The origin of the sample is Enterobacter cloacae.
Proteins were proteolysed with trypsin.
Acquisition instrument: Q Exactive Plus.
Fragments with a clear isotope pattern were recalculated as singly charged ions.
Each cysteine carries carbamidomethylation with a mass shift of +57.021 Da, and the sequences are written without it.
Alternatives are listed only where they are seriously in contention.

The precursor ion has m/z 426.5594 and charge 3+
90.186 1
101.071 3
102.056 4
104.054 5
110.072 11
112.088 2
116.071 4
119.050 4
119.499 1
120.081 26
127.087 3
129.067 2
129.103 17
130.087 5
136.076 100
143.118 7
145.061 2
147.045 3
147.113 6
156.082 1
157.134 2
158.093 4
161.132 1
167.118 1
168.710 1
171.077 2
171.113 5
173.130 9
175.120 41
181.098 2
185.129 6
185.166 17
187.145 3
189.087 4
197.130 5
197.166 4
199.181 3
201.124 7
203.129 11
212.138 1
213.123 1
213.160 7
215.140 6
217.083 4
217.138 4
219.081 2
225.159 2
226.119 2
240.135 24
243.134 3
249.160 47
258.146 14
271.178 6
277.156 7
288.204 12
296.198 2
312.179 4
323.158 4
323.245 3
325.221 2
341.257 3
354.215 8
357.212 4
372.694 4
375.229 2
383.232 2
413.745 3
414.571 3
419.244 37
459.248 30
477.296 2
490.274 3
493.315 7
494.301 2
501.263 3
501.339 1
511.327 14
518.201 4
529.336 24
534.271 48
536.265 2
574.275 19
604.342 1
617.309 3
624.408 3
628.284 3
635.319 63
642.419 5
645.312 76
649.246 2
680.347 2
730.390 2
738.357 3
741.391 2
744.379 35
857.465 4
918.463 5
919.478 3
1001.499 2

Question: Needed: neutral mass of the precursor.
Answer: M = (m/z − 1.00728) × 3 = 1276.656 Da.

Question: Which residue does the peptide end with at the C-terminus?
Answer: Arginine, i.e. R.

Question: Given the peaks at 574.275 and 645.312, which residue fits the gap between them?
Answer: The step is 71.037; alanine (A) has residue mass 71.037 and matches it.

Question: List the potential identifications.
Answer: YIGSLVADFHR (near certain, 99%)

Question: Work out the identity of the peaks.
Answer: y1 = 175.120 | y2 = 312.179 | y3 = 459.248 | y4 = 574.275 | y5 = 645.312 | y5^2+ = 323.158 | y6 = 744.379 | y6^2+ = 372.694 | y7 = 857.465 | y9^2+ = 501.263 | b2 = 277.156 | y1-17 = 158.093 | y5-17 = 628.284 | a2 = 249.160 | internal IG-28 = 143.118 | internal GS = 145.061 | internal IG = 171.113 | internal SL-28 = 173.130 | internal LV-28 = 185.166 | internal SL = 201.124 | internal LV = 213.160 | internal IGS-18 = 240.135 | internal IGS = 258.146 | internal GSLV = 357.212 | Imm-H = 110.072 | Imm-R-17 = 112.088 | Imm-F = 120.081 | Imm-Y = 136.076

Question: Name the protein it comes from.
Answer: Fructose-1,6-bisphosphatase class 1 (fbp, A0ABD0BNW0), residues 239 to 249 (other genes whose proteins hold it: 1).

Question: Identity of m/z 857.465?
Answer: m/z 857.465 is identified as y7, representing the last 7 residues (LVADFHR), charge 1+.